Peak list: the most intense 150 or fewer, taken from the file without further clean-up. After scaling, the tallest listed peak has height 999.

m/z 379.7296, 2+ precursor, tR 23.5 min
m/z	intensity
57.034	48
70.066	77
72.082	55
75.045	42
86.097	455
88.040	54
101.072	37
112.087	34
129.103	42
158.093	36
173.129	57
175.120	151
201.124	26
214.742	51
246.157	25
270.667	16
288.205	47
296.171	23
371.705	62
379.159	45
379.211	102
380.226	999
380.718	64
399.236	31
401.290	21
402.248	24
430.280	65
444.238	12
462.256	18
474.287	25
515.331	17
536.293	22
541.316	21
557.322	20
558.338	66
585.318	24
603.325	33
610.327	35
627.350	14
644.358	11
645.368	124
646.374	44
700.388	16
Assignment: ISQALAR, very likely, 95%
Modified residues: none | Formula: C32H59N11O10 | Theoretical neutral mass: 757.4446 Da | Source protein: DNA helicase (PF3D7_0705400, Q8IC16) | Position in protein: 688-694 | Precursor neutral mass: 757.445 Da | Residues whose order the peaks leave open: A4-L5
Peak identities:
immonium L/I: 86.10
immonium Q: 101.07
immonium R-NH3: 112.09
y1-NH3+: 158.09
a2+: 173.13
y1+: 175.12
b2+: 201.12
y2+: 246.16
y4+: 430.28
y5-NH3+: 541.32
y5+: 558.34
y6+: 645.37
y6+ iso1: 646.37

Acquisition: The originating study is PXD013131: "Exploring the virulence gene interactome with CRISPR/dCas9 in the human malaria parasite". Organism: Plasmodium falciparum 3D7. Formaldehyde cross-linked ring-stage parasites, nuclear chromatin sonicated, anti-HA immunoprecipitation of dCas9-3HA, on-bead trypsin/LysC digestion, C18 StageTip desalting; nanoLC-MS/MS data-dependent label-free on Q Exactive HF-X. Sample conditions: strain: 3D7. The proteins underwent trypsin digestion. Instrument = Q Exactive HF-X; fragmentation = HCD.